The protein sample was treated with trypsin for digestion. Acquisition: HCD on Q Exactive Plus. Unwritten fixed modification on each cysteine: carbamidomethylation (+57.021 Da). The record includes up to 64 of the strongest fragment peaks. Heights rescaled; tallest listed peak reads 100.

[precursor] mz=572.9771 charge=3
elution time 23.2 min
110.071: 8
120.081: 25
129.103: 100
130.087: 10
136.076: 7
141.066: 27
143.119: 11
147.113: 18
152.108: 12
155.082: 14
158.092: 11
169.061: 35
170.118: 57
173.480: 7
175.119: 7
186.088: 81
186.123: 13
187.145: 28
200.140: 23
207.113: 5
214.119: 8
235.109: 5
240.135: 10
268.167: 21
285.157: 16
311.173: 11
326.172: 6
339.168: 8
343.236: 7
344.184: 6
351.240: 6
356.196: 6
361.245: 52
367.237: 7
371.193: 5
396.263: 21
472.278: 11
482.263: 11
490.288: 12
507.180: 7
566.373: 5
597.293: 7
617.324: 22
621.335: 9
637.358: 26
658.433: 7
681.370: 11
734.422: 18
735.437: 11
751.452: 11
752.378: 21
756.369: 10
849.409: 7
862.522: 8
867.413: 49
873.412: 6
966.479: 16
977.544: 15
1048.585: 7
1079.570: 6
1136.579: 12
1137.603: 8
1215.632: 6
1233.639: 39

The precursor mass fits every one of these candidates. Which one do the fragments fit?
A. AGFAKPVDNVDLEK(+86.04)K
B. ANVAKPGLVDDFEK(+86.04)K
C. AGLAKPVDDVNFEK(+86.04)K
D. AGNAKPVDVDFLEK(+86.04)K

It's B: ANVAKPGLVDDFEK(+86.04)K. b and y ion matches: 3 for A, 16 for B, 4 for C and 4 for D.

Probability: 90%
Annotated peaks: 120.08 = Imm-F; 129.10 = y(1)-18; 130.09 = y(1)-17; 147.11 = y(1); 155.08 = PG internal; 158.09 = a(2); 169.06 = b(2)-17; 186.09 = b(2); 186.12 = NV-28 internal; 200.14 = AK internal; 214.12 = NV internal; 268.17 = PGL internal; 285.16 = b(3); 311.17 = b(7)-17^2; 326.17 = EK(+86.04)-18 internal; 339.17 = b(4)-17; 343.24 = y(2)-18; 344.18 = EK(+86.04) internal; 356.20 = b(4); 361.25 = y(2); 367.24 = PGLV internal; 396.26 = VAKP internal; 472.28 = y(3)-18; 482.26 = PGLVD internal; 490.29 = y(3); 597.29 = PGLVDD internal; 617.32 = y(10)^2; 621.34 = b(7)-17; 637.36 = y(4); 681.37 = y(11)^2; 734.42 = b(8)-17; 751.45 = b(8); 752.38 = y(5); 849.41 = y(6)-18; 867.41 = y(6); 966.48 = y(7); 1079.57 = y(8); 1136.58 = y(9); 1215.63 = y(10)-18; 1233.64 = y(10)